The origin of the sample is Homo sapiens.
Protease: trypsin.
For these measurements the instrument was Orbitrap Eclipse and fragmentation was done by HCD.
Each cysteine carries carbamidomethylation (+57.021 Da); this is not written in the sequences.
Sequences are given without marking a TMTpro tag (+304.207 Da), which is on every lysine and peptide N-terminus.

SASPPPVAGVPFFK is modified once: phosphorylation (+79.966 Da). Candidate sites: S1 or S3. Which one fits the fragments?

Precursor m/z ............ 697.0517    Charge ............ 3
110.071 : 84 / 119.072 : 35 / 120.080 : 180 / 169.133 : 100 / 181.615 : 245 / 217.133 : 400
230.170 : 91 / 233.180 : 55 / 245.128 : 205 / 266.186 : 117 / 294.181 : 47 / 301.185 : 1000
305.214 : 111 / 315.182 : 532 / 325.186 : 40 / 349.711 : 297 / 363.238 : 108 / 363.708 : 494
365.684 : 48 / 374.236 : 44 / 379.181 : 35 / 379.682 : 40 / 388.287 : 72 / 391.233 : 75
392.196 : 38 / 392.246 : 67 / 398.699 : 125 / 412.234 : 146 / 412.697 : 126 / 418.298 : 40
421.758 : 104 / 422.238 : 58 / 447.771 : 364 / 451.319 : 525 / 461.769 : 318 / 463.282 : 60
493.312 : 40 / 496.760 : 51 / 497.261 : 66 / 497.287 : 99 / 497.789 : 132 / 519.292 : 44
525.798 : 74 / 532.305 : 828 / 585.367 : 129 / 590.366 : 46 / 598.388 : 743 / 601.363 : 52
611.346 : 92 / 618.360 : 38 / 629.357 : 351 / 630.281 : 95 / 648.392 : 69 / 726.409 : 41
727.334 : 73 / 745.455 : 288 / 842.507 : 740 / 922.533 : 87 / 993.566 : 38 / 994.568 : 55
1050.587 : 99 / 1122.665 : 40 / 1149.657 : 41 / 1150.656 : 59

It is on S3, making the peptide SAS[Phospho]PPPVAGVPFFK. b(1)+ at 392.246 and b(2)+ at 463.282: consistent with S3, not with S1.

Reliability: 99%
Matched peaks: 120.080 Imm-F, 294.181 internal PPV, 305.214 cleaved tag, 325.186 internal PVAG, 391.233 internal PPPV, 392.196 internal PFF, 392.246 b(1)+, 421.758 y(4)++, 422.238 internal PPVAG, 451.319 y(1)+, 463.282 b(2)+, 519.292 internal PPPVAG, 532.305 b(3)-H3PO4+, 598.388 y(2)+, 629.357 b(4)-H3PO4+, 630.281 b(3)+, 726.409 b(5)-H3PO4+, 727.334 b(4)+, 745.455 y(3)+, 842.507 y(4)+, 922.533 b(7)-H3PO4+, 993.566 b(8)-H3PO4+, 1050.587 b(9)-H3PO4+, 1149.657 b(10)-H3PO4+